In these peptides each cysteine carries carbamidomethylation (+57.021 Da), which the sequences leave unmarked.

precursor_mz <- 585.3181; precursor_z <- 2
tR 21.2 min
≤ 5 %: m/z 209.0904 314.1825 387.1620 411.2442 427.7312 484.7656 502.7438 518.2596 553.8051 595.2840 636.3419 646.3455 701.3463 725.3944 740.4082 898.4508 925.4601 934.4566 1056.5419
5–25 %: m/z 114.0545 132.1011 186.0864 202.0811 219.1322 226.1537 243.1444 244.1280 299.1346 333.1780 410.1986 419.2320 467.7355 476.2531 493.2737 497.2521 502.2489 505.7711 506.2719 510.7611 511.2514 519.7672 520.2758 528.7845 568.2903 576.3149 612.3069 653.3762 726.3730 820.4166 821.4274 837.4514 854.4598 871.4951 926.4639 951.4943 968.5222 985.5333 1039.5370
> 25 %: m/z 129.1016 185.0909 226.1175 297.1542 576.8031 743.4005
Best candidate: (ac)-AANKPKGQNSL - 99%
Formula: C49H84N16O17
Monoisotopic mass: 1168.6200 Da
Cleavages seen: 9 of 10
Species: Homo sapiens
Measured neutral mass: 1168.622 Da
Order not fixed by the main ion series: G7-Q8
Ion assignments: 114.05 b1, 132.10 y1, 185.09 b2, 186.09 AN internal, 202.08 NS internal, 219.13 y2, 226.15 KP internal, 243.14 NK internal, 299.13 b3, 314.18 ANK internal, 333.18 y3, 387.16 GQNS internal, 410.20 b4-NH3, 419.23 b8 2+, 427.73 y8-NH3 2+, 467.74 b9-NH3 2+, 476.25 b9 2+, 484.77 y9-NH3 2+, 493.27 y9 2+, 506.27 b5-H2O, 510.76 b10-H2O 2+, 511.25 b10-NH3 2+, 518.26 y5, 519.77 b10 2+, 520.28 y10-NH3 2+, 528.78 y10 2+, 576.31 precursor-H2O 2+, 576.80 precursor-NH3 2+, 612.31 PKGQNS internal, 646.35 y6, 725.39 y7-H2O, 726.37 y7-NH3, 743.40 y7, 820.42 b8-NH3, 837.45 b8, 854.46 y8-NH3, 871.50 y8, 934.46 b9-NH3, 951.49 b9, 968.52 y9-NH3, 985.53 y9, 1039.54 y10-NH3

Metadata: Source species: Homo sapiens. Method used for fragmentation: HCD.